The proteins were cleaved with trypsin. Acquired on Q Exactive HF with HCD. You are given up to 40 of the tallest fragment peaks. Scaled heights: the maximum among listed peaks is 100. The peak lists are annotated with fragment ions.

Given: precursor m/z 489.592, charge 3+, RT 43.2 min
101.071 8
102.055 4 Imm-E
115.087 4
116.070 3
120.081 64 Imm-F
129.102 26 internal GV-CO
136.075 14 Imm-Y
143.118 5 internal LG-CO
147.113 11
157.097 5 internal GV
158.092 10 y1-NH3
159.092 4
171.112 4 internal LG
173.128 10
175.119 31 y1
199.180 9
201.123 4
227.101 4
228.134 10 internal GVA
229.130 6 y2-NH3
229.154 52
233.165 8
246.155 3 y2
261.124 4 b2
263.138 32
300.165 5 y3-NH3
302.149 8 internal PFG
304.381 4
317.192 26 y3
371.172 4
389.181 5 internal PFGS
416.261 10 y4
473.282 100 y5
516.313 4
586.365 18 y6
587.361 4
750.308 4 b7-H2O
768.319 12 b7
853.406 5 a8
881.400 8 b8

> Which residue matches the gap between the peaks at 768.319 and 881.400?
Measured gap 113.081 versus residue mass 113.084: a match to leucine or isoleucine (L/I).

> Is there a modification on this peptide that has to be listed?
No modification to report.

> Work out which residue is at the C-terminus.
R, that is, arginine.

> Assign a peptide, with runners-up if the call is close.
  YPFGSSELLGVAAR | 0.99

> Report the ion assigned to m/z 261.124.
Identity of m/z 261.124: b2 - the first 2 residues (YP), charge 1+.

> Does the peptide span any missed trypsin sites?
None were missed.